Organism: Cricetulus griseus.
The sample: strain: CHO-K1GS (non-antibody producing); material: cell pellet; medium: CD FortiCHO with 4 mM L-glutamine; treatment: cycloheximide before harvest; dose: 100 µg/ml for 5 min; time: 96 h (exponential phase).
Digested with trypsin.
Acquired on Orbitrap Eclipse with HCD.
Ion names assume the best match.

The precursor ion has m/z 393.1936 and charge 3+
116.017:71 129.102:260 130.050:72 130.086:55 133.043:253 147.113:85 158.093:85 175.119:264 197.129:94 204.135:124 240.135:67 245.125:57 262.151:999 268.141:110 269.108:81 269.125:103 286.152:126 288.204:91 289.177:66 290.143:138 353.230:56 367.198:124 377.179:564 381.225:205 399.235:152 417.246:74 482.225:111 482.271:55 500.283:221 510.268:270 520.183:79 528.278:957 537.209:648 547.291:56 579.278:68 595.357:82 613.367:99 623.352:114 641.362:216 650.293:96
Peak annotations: y(1) at 175.119 | y(2) at 262.151 | y(3) at 377.179 | y(4) at 537.209 | y(4)++ at 269.108 | y(5) at 650.293 | b(2) at 286.152 | b(3) at 399.235 | b(4) at 528.278 | b(5) at 641.362 | y(1)-NH3 at 158.093 | y(2)-NH3 at 245.125 | y(4)-NH3 at 520.183 | b(2)-H2O at 268.141 | b(2)-NH3 at 269.125 | b(3)-H2O at 381.225 | b(4)-H2O at 510.268 | b(5)-H2O at 623.352 | a(4) at 500.283 | a(5) at 613.367 | imm C(cam) at 133.043
First choice: ERLELC[Carbamidomethyl]DSR [very high, 99%]
Modifications: carbamidomethylation on C6
Calculated monoisotopic mass: 1176.5557 Da
Precursor mass error: +2.8 ppm
Bond coverage: 7 of 8
Neutral mass: 1176.559 Da
Residues the ladder does not order: E1-R2